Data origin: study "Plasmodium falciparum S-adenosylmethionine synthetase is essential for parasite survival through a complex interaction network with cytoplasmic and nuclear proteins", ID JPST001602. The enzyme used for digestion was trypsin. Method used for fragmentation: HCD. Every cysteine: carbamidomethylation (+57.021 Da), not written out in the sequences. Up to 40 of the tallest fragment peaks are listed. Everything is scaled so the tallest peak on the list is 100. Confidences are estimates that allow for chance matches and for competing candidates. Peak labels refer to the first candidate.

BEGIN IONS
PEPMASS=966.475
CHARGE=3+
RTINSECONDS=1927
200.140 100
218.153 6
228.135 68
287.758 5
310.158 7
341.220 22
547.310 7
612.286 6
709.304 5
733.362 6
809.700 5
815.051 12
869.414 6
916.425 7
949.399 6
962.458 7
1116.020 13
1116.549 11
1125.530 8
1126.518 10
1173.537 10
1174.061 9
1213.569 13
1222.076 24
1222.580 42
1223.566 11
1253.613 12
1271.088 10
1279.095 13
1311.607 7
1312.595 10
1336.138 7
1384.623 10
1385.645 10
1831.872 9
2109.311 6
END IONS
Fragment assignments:
- a2, 200.140
- y2, 218.153
- b2, 228.135
- b3, 341.220
- y5, 547.310
- y16^2+, 916.425
- y20^2+, 1116.020
- y21^2+, 1173.537
- y22-17^2+, 1213.569
- y22^2+, 1222.076
- y22^2+ M+1, 1222.580
- y11, 1253.613
- y23^2+, 1279.095
- y12, 1384.623
- y16, 1831.872
Peptide call: NIINPDGTLQNGYIMGDKNEYSELAK (0.90)
Modified residues: none; Molecular formula: C125H197N33O44S; Calculated monoisotopic mass: 2896.3913 Da; Explained intensity: 68%; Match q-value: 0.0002; Observed mass: 2896.403 Da; Stretches of unproven order: N1-I2, G7-Q10, N11-I14, G16-Y21, S22-L24, A25-K26